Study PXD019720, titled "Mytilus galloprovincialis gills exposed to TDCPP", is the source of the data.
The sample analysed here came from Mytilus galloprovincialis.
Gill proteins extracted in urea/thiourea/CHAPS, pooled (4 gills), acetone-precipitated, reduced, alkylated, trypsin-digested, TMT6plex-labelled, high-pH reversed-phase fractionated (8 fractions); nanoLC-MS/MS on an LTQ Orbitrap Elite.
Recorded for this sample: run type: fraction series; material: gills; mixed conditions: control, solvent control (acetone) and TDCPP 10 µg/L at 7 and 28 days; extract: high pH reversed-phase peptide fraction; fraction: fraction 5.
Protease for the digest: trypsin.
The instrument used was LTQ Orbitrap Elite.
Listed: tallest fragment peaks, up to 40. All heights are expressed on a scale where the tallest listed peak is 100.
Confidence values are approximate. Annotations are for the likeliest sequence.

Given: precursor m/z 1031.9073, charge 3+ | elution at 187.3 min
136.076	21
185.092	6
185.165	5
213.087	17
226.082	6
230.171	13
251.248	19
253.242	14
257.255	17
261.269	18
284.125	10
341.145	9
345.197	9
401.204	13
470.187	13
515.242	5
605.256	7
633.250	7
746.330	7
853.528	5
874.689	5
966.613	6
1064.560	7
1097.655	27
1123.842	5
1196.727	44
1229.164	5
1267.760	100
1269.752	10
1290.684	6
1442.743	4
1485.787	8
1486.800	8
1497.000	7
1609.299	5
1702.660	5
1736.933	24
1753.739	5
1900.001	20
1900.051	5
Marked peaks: 401.20: y4 | 515.24: y5 +N | 1486.80: y13 | 853.53: b3 +[+229.1629]-K[+229.1629]HE | 966.61: b4 +I | 1097.66: b5 +M | 1196.73: b6 +V | 1267.76: b7 +A | 1736.93: b11 | 1900.00: b12 +Y | 185.09: PD-CO internal | 213.09: PD internal | 284.13: PDA internal | 341.15: PEN internal | 470.19: PENE internal | 633.25: PENEY internal | 746.33: PENEYL internal | 136.08: imm Y | 230.17: intact tag
Possible sequences:
1. [+229.1629]-K[+229.1629]HEIMVAPENEYLLIVIQNPDAV, 0.90
Elemental formula: C135[13C]8H231N31[15N]2O40S | Monoisotopic mass: 3092.6986 Da | Intensity explained: 68% | Bond coverage: 10 of 22 | Source protein: Dynein light chain roadblock (MGAL_10B074721, A0A8B6BRC4) | Protein's organism: Mytilus galloprovincialis | Residues whose order the peaks leave open: K1-E3, P8-N10, L13-Q18, P20-V23